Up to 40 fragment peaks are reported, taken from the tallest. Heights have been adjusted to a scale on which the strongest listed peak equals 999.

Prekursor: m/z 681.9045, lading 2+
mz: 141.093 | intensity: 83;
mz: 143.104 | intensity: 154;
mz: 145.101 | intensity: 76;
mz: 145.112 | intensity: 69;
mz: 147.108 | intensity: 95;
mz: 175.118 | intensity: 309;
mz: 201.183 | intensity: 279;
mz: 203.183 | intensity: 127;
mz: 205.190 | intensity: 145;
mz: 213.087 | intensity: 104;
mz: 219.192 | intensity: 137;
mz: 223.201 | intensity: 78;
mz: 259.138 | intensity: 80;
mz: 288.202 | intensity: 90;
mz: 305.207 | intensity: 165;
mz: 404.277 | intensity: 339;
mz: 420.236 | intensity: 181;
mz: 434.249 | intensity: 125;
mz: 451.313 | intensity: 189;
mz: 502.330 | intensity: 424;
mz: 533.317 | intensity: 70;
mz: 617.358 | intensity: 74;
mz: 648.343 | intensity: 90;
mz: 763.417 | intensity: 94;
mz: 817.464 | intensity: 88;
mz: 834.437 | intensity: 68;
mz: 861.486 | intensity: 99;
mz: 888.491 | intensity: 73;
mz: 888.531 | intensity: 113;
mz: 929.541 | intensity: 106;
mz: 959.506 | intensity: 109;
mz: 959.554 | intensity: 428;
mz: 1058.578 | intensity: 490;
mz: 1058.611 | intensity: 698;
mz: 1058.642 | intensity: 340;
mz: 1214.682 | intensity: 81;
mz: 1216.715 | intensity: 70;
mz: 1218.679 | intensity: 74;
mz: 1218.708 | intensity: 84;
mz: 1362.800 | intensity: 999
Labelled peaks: 175.118: y1 | 502.330: y4 | 617.358: y5 | 817.464: y7 | 888.531: y8 | 959.554: y9 | 404.277: b1 | 861.486: b6 | 259.138: y2-NH3
Leading candidate: [+304.2054]-VAATVDLITR
Confidence: 90%
PTMs: an iTRAQ 8-plex tag on the N-terminus
Molecular formula: C53[13C]7H107N16[15N]O18
Cleavages seen: 6 of 9
Protein match: Fatty acid synthase (FASN, A0ABI7YDG3)
Location: 2554-2563
Precursor neutral mass: 1361.794 Da

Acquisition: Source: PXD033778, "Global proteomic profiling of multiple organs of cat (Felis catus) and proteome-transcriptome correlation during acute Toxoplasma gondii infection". Origin (species): Felis catus. Experimental condition: time: 7 days post-infection. Enzymatic digestion was performed using trypsin. These spectra were measured on TripleTOF 5600.